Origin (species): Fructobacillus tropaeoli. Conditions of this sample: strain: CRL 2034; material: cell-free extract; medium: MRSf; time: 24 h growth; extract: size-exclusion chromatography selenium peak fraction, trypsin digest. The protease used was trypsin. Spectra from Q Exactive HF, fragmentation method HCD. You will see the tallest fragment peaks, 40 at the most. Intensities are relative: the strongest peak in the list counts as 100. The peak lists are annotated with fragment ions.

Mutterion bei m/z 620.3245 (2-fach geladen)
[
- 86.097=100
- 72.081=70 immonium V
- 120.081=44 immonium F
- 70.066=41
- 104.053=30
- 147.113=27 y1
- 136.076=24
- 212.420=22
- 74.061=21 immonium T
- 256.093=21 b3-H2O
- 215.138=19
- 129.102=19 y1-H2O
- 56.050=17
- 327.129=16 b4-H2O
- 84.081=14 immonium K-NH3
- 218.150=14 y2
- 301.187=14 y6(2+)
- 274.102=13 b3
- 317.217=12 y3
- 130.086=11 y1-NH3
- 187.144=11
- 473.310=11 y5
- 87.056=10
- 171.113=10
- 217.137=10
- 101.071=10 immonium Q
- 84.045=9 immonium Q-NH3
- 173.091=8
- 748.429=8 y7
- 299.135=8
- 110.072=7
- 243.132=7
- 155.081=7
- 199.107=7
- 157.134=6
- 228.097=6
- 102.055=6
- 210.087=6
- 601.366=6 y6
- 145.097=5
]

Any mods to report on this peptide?
The answer is no.

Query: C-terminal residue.
K = lysine.

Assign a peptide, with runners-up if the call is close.
1. DGTAFFQGVVAK | 99%

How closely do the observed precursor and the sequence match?
Since the calculated m/z is 620.3220, the error works out to +4.0 ppm.